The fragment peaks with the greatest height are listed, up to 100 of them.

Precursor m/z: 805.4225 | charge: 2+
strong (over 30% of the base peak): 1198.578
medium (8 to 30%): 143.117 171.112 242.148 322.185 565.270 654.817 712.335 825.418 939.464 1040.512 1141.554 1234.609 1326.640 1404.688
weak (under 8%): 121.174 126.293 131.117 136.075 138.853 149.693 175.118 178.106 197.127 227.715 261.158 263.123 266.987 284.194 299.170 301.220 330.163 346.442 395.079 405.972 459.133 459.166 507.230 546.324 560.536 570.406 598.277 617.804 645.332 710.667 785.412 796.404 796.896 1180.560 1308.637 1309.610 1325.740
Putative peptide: AVLQGTTNIFQDFR
Estimated confidence: 0.99
Modifications: none | Chemical formula: C72H112N20O22 | Calculated mass: 1608.8260 Da | Precursor error: +2.8 ppm | Explained intensity: 82% | Bonds covered: 11 of 13 | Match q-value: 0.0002 | Observed mass: 1608.830 Da | Residues the ladder does not order: A1-V2, Q11-D12
Identified fragments: y10 at 1198.578, y5 at 712.335, y2 at 322.185, y8 at 1040.512, y9 at 1141.554, b2 at 171.112, y11 at 1326.640, y7 at 939.464, LQ internal at 242.148, y4 at 565.270, y6 at 825.418, y11-H2O++ at 654.817, a2 at 143.117, y10-H2O at 1180.560, y11-H2O at 1308.637, y11-NH3 at 1309.610, y1 at 175.118, b3 at 284.194, precursor-NH3++ at 796.896, IF internal at 261.158, precursor-H2O++ at 796.404, LQG internal at 299.170, b8 at 785.412

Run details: Species: Arabidopsis thaliana. The protease used was trypsin. MS/MS acquired on Q Exactive. Fragment m/z values are singly charged equivalents where a charge could be assigned, and as recorded otherwise.